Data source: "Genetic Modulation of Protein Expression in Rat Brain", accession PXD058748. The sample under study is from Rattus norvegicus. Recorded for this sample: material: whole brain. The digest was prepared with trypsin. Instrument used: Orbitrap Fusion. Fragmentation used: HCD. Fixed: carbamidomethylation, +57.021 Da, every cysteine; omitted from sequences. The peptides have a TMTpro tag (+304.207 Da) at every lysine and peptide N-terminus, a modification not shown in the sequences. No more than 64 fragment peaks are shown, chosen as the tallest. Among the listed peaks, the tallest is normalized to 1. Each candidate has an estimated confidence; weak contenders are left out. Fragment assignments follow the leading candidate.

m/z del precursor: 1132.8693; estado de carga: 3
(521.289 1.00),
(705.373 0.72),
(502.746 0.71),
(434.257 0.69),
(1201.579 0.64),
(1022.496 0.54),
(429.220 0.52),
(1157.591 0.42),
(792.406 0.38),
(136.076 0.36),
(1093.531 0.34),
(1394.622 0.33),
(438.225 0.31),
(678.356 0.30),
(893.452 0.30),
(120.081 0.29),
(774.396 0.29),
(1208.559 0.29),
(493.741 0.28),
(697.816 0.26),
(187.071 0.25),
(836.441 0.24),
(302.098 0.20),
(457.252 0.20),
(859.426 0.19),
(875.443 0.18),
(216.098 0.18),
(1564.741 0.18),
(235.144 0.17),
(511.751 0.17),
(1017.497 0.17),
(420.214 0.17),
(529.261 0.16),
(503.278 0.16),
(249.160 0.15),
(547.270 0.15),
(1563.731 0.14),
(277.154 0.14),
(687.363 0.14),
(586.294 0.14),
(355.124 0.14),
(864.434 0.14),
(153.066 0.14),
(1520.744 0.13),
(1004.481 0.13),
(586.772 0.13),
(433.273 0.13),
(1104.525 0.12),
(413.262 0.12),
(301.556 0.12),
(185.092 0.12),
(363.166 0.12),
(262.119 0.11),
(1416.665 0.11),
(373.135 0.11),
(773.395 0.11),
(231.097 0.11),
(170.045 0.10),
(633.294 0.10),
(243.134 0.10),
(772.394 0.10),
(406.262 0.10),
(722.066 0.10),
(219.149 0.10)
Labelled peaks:
imm F 120.08
imm Y 136.08
y2-NH3++ 153.07
int SP 185.09
int AD 187.07
int NT 216.10
int TE 231.10
int EL 243.13
int LY-CO 249.16
int FN 262.12
int LY 277.15
int DGE 302.10
int FNT 363.17
int EADG 373.14
a1 406.26
b1 434.26
y4-CH4SO 457.25
b2-H2O 503.28
b2 521.29
y5-CH4SO 586.29
y12++ 633.29
b4-H2O 687.36
b4 705.37
y7-CH4SO 772.39
b5-H2O 774.40
b5 792.41
y8-CH4SO 859.43
b6-H2O 875.44
b6 893.45
b7-H2O 1004.48
y10-CH4SO 1017.50
b7 1022.50
b8 1093.53
y11-CH4SO 1104.53
y12-CH4SO 1201.58
b9 1208.56
b11 1394.62
y14-CH4SO 1416.67
y15-CH4SO 1563.73
y15-CH4SO isotope 1564.74
Best hit: ESPSSTEADGELYVFNTPSGTSSVEAQM(+15.99)R 90%
Chemical formula: C136[13C]7H223N35[15N]2O56S
Calculated monoisotopic mass: 3395.5636 Da
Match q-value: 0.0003
Protein's organism: Rattus norvegicus
Precursor neutral mass: 3395.586 Da
Residues whose order the peaks leave open: P3-S4, G10-E11, L12-T17, P18-R29